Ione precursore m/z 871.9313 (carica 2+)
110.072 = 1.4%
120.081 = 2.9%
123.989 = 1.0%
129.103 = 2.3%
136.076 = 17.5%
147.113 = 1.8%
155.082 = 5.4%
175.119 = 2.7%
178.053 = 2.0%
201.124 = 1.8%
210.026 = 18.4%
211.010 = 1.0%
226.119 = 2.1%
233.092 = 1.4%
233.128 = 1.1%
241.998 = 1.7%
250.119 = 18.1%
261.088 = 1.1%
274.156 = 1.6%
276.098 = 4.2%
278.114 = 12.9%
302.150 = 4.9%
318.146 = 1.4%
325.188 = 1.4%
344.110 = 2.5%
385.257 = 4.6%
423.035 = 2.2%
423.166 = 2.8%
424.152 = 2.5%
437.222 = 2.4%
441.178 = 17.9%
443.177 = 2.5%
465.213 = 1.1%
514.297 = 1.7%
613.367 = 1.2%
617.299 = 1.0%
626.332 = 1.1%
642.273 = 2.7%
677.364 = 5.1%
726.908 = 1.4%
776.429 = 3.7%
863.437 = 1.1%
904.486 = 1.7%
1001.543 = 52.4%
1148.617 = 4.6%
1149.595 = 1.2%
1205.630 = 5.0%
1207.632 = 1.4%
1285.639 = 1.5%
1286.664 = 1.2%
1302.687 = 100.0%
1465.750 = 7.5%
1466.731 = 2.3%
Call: NYYPGFPQVYEPLR [99%]
Modified residues: none; Molecular formula: C84H115N19O22; Backbone bonds with an ion: 11 of 13; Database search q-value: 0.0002; Source protein: Inosineuridine preferring nucleoside hydrolase family protein (ACA1_101060, L8GG65); Residues: 122-135; Neutral mass: 1741.848 Da
Assigned peaks: y11 = 1302.69; y8 = 1001.54; a2 = 250.12; b3 = 441.18; Y immonium = 136.08; b2 = 278.11; y12 = 1465.75; internal PG = 155.08; y5 = 677.36; y10 = 1205.63; internal PGF = 302.15; y3 = 385.26; y9 = 1148.62; y6 = 776.43; F immonium = 120.08; b3-H2O = 423.17; y1 = 175.12; b3-NH3 = 424.15; internal PQ = 226.12; y7 = 904.49; y4 = 514.30; internal YPG = 318.15; internal PQV = 325.19; internal PGFPQV = 626.33; b2-NH3 = 261.09; internal YPGF = 465.21

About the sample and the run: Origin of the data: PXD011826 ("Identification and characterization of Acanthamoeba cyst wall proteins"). Species of origin: Acanthamoeba castellanii str. Neff. Experimental condition: strain: Neff; material: purified mature cyst walls. Digestion: trypsin.